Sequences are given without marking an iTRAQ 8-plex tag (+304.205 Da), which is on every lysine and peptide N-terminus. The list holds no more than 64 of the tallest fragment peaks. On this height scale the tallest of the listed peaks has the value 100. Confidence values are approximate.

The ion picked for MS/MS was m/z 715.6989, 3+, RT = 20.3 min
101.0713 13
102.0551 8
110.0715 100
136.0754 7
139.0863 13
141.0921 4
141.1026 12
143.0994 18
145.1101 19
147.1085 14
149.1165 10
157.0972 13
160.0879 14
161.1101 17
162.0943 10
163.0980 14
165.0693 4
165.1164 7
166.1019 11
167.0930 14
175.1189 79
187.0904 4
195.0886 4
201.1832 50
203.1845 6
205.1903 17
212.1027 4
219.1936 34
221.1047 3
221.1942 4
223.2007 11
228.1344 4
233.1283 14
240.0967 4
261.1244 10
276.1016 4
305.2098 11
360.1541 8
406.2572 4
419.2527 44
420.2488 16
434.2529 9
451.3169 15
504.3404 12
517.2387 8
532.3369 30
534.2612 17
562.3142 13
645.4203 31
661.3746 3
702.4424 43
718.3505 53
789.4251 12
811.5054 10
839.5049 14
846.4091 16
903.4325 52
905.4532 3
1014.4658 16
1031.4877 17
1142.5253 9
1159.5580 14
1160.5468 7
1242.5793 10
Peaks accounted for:
  101.0713 Q immonium
  110.0715 H immonium
  167.0930 GH-CO internal
  175.1189 y1
  195.0886 GH internal
  276.1016 M(ox)Q internal
  305.2098 cleaved tag
  360.1541 PFD internal
  419.2527 b1
  420.2488 b5++
  504.3404 a2
  517.2387 y4-NH3
  532.3369 b2
  534.2612 y4
  645.4203 b3
  702.4424 b4
  718.3505 y6
  811.5054 a5
  839.5049 b5
  846.4091 y8
  903.4325 y9
  1014.4658 y10-NH3
  1031.4877 y10
  1142.5253 y11-NH3
  1159.5580 y11
  1242.5793 y12-CH4SO
Peptide candidates:
  NILGHM(ox)QQGGAPSPFDR [high]
Modified residues: oxidation on M6
Monoisotopic mass: 2144.0740 Da
Error: +0.4 ppm
Order taken from the database: G10-A11, P12-S13, P14-D16

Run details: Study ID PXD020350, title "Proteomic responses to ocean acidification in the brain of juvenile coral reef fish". Species: Acanthochromis polyacanthus. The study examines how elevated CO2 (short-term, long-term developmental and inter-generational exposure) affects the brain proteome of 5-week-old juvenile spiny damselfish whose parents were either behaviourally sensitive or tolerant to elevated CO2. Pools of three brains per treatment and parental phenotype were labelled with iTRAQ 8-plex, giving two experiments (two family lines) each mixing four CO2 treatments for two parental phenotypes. Recorded for this sample: material: whole brain; time: juvenile, 5 weeks old; extract: protein, tryptic peptides, SCX fractionated; mixed channels: control and elevated CO2 (short-term, long-term, inter-generational) for sensitive and tolerant parental phenotypes. Protease: trypsin. Note that the instrument was Q Exactive HF.